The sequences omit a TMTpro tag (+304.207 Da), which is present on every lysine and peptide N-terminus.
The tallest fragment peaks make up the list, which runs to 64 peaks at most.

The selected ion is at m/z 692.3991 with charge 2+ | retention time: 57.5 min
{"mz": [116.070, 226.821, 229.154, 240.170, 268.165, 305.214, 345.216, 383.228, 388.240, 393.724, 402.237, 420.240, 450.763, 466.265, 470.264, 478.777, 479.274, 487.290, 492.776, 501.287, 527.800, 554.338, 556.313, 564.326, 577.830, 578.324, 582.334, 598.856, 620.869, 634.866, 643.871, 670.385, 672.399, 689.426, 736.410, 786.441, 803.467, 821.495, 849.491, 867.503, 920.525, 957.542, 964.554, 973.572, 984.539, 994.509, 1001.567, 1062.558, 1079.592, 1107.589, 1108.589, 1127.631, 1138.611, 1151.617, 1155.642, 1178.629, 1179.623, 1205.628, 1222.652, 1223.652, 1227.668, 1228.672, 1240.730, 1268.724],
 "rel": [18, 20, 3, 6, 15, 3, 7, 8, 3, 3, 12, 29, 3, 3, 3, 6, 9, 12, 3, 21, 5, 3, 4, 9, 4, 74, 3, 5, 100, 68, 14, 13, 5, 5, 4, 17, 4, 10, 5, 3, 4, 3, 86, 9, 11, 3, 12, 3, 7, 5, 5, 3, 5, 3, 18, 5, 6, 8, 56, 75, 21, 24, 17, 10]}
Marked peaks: 116.070 [y1] | 229.154 [y2] | 268.165 [y3-H2O] | 305.214 [whole tag] | 383.228 [y4] | 420.240 [b1] | 450.763 [b5++] | 466.265 [y5-H2O] | 492.776 [b6-NH3++] | 501.287 [b6++] | 578.324 [b8++] | 634.866 [b9++] | 672.399 [b3-NH3] | 689.426 [b3] | 786.441 [b4-NH3] | 803.467 [b4] | 964.554 [y9] | 973.572 [a6] | 984.539 [b6-NH3] | 1001.567 [b6] | 1138.611 [b8-NH3] | 1155.642 [b8] | 1240.730 [a9] | 1268.724 [b9]
Rank 1: DLRNPTPGIP (confidence 0.99)
Backbone bonds with an ion: 7 of 9
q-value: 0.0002
Protein match: Fimbrial protein pilA (pilA, Q6MNG6)
Species: Bdellovibrio bacteriovorus

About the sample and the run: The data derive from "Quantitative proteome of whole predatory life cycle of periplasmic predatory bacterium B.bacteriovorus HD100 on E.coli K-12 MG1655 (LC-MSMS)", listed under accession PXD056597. Sample from Bdellovibrio bacteriovorus HD100. Sample conditions: strain: HD100 and K-12 MG1655; material: cell pellet; genotype: wild type; medium: Ca/HEPES buffer. The digest was prepared with trypsin. Acquisition instrument: Orbitrap Fusion Lumos.